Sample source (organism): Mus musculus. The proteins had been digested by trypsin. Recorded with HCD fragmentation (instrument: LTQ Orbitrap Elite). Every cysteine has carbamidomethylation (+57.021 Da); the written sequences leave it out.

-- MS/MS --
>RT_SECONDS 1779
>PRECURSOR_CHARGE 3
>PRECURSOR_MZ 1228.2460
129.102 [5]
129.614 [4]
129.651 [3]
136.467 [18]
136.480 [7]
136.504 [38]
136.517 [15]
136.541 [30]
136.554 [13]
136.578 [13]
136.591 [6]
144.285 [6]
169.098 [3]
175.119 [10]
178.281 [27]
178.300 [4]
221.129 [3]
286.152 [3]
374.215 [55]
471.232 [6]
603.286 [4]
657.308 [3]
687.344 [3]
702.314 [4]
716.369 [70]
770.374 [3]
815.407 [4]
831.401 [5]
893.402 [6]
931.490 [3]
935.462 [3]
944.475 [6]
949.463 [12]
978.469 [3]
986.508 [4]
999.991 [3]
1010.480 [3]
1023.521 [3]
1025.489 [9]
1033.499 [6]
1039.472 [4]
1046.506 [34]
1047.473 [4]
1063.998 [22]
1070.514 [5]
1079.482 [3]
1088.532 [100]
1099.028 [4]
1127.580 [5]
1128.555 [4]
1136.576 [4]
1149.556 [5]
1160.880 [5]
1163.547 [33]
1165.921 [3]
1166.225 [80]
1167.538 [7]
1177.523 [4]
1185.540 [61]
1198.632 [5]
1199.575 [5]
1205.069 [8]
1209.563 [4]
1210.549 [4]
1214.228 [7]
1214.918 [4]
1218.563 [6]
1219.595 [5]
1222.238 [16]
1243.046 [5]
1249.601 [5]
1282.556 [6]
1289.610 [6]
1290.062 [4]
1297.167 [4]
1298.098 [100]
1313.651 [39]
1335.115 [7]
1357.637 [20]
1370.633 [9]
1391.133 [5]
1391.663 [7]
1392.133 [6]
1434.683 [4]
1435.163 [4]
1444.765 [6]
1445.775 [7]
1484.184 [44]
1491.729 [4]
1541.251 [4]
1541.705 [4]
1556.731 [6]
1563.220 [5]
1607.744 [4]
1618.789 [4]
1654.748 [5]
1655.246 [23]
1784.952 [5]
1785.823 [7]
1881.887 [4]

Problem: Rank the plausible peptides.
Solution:
  ADLMDRLQAALDNEAGGRPAMEPGN(+0.98)GSLDLGGDAAGR (99%)

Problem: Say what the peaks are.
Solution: internal PA at 169.10, y1 at 175.12, y3-NH3 at 286.15, y4 at 374.22, y5-H2O at 471.23, y7 at 603.29, y8 at 716.37, b7 at 815.41, y9 at 831.40, y19 2+ at 893.40, y10 at 944.48, b18 2+ at 949.46, b20 2+ at 1033.50, y23 2+ at 1064.00, y12-H2O at 1070.51, y12 at 1088.53, b21 2+ at 1099.03, b22 2+ at 1163.55, y35 3+ at 1166.23, y25 2+ at 1185.54, b11 at 1198.63, parent-H2O 3+ at 1222.24, y26 2+ at 1243.05, b25 2+ at 1298.10, b12 at 1313.65, y28 2+ at 1335.12, y15 at 1357.64, y29 2+ at 1370.63, b29 2+ at 1484.18, b14 at 1556.73, b33 2+ at 1655.25, y19 at 1785.82